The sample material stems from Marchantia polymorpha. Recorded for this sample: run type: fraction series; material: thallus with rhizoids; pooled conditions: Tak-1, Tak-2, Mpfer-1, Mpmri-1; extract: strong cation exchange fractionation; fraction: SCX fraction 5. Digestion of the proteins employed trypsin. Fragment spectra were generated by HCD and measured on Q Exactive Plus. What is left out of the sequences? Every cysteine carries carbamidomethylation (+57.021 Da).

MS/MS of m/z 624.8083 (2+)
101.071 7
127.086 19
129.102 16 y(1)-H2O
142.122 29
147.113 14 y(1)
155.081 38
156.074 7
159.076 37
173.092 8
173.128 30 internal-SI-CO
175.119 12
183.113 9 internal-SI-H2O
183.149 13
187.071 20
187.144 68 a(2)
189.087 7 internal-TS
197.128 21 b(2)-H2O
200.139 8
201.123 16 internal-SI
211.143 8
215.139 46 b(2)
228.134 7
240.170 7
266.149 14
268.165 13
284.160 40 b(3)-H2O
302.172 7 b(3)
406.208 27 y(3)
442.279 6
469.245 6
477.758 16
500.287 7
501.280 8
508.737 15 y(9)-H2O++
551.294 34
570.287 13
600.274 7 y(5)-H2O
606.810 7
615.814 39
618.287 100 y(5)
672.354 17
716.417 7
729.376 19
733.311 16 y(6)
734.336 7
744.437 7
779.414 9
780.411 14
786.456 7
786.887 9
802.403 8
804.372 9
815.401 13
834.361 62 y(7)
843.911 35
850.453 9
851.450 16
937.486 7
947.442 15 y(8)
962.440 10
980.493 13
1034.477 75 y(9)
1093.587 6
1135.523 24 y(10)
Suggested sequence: ITSITDPDGW(ox)K [leaning]
Neutral mass: 1247.602 Da